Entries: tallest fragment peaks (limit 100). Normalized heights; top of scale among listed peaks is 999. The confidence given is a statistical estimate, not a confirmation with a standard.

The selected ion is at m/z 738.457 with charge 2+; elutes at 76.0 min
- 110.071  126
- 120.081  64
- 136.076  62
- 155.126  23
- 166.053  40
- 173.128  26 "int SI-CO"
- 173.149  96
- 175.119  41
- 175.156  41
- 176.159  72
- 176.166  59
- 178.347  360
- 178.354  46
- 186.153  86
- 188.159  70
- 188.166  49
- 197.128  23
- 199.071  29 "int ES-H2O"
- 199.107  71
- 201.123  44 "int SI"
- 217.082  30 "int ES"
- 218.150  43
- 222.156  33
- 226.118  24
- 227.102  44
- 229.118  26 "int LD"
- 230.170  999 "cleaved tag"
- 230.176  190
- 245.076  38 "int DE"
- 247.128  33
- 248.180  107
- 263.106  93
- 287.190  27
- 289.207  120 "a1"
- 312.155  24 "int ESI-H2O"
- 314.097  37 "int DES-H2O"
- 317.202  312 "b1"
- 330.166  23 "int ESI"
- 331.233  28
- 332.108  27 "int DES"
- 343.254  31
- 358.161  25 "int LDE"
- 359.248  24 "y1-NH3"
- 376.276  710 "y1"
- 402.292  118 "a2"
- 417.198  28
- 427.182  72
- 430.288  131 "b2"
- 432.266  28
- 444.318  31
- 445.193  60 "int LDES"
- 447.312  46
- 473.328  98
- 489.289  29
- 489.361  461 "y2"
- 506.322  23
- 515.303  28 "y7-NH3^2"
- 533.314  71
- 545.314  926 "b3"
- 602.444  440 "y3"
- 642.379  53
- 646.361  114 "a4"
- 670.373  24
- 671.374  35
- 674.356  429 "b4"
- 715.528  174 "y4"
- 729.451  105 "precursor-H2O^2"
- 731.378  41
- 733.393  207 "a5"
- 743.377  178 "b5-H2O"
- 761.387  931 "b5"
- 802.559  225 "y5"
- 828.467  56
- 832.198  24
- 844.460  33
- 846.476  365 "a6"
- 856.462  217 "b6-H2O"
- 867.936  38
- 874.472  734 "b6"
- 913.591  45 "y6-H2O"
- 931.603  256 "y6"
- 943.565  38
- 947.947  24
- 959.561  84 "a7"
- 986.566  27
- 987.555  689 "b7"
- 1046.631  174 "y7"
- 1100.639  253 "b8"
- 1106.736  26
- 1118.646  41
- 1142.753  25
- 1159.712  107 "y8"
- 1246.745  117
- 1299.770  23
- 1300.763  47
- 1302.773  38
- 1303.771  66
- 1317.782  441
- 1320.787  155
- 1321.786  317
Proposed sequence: [+229.1629]-SLDESILLK[+229.1629]
Chance of being right: 99%
Mods: a TMT 6/10/11-plex tag on the N-terminus and a TMT 6/10/11-plex tag on K9
Intensity explained: 71%
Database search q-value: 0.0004
Organism: Homo sapiens
Precursor neutral mass: 1474.899 Da

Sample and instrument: Species in the dataset: Homo sapiens and Mus musculus. Conditions of this sample: material: patient-derived xenograft tumor; clinical group: ER-positive breast cancer; fraction: 05. Protein digestion was performed with trypsin. Instrument and fragmentation method: LTQ Orbitrap, HCD.